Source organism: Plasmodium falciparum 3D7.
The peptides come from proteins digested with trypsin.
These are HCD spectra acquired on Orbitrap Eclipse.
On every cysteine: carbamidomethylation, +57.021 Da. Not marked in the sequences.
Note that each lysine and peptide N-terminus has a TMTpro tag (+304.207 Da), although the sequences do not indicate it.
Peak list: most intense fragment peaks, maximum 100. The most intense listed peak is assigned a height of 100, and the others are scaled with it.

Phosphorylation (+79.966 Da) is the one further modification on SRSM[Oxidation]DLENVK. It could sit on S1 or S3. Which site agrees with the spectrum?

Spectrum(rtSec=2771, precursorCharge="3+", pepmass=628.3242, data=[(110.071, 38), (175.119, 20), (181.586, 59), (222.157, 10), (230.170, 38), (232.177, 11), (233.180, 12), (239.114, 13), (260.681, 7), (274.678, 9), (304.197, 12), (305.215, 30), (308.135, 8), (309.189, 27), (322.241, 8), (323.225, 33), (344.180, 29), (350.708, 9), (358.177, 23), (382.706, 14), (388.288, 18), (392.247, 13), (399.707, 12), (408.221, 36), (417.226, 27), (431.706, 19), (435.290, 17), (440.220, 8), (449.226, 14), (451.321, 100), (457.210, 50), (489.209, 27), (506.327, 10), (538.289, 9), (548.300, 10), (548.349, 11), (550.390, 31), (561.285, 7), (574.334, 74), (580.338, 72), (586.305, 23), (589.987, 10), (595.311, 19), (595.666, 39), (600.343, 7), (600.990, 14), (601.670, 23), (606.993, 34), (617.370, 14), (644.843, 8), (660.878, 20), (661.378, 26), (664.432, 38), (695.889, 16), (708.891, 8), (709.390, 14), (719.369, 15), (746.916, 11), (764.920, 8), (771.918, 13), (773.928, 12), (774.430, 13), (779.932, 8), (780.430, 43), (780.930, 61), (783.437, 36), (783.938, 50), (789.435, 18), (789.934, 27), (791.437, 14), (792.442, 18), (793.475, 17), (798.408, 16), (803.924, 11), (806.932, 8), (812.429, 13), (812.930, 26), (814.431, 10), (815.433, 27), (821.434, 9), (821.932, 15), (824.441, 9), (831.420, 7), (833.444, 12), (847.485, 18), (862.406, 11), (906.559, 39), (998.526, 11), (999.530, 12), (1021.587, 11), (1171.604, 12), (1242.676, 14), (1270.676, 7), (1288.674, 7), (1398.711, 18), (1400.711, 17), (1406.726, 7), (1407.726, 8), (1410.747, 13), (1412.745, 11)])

The fragment evidence, b2++ at 274.678, b1 at 392.247 and b2 at 548.349, agrees with S3 but not with S1. The site is S3, and the peptide is written SRS[Phospho]M[Oxidation]DLENVK.

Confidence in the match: high
Peak labels:
451.321 y1
550.390 y2
664.432 y3
793.475 y4
906.559 y5
1021.587 y6
392.247 b1
548.349 b2
274.678 b2++
358.177 b3++
489.209 b5++
617.370 b3-H3PO4
309.189 b3-H3PO4++
382.706 b4-H3PO4++
440.220 b5-H3PO4++
561.285 b7-H3PO4++
595.666 p-H3PO4+++
606.993 p-CH4SO+++
305.215 whole tag